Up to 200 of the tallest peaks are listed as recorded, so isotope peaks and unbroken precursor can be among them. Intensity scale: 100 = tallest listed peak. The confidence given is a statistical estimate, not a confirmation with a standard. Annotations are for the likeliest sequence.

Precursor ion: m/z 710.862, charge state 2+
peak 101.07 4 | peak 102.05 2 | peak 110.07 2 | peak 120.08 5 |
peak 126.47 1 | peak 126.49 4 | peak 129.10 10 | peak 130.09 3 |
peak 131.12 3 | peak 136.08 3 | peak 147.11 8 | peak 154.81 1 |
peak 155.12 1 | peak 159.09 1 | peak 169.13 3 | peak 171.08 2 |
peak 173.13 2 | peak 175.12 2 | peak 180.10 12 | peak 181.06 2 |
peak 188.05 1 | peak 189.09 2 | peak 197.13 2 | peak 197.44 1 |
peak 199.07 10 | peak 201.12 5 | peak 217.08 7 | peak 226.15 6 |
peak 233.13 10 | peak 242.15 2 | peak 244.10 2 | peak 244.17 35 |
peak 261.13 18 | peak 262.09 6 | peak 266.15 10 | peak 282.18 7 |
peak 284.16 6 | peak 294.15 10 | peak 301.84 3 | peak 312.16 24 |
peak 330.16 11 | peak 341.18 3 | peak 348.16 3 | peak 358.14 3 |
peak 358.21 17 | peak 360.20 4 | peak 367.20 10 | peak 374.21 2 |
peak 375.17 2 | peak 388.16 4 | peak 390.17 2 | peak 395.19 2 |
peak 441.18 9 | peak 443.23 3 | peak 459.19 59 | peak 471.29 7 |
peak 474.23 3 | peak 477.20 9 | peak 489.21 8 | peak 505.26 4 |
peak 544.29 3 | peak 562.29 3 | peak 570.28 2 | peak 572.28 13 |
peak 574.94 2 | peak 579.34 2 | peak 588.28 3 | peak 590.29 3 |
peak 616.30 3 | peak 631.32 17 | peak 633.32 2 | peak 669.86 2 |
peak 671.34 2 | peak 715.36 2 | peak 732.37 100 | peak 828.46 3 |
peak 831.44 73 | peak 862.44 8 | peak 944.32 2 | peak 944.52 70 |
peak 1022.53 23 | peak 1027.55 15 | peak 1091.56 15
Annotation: y1 +K at 147.11, y2 +P at 244.17, y3 +N at 358.21, y4 +L at 471.29, y5 +C(+57.02) at 631.32, y6 +T at 732.37, y7 +V at 831.44, y8 +L at 944.52, y9 +M(+15.99) at 1091.56, b2 +ES at 217.08, b3 +L at 330.16, b4 +M(+15.99) at 477.20, b5 +L at 590.29, y1-H2O at 129.10, y1-NH3 at 130.09, y2-H2O at 226.15, y3-NH3 at 341.18, b2-H2O at 199.07, b3-H2O at 312.16, b4-H2O at 459.19, b5-H2O at 572.28, b6-H2O at 671.34, a1 at 102.05, a2 at 189.09, a5 at 562.29, int. SL-CO at 173.13, int. SL at 201.12, int. LM(+15.99)-CO at 233.13, int. LM(+15.99) at 261.13, int. TC(+57.02) at 262.09, int. SLM(+15.99) at 348.16, int. M(+15.99)LV at 360.20, int. LM(+15.99)L at 374.21, int. TC(+57.02)L at 375.17, int. C(+57.02)LN at 388.16, int. TC(+57.02)LN at 489.21
Rank 1: ESLM(+15.99)LVTC(+57.02)LNPK (very high, 99%)
Calculated monoisotopic mass: 1419.7102 Da; Intensity explained: 75%; Bond coverage: 10 of 11; Taxon: Sordaria macrospora; Measured neutral mass: 1419.709 Da

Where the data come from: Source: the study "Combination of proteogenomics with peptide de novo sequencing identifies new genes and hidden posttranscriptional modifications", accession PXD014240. The origin of the sample is Sordaria macrospora. Cleavage enzyme: trypsin.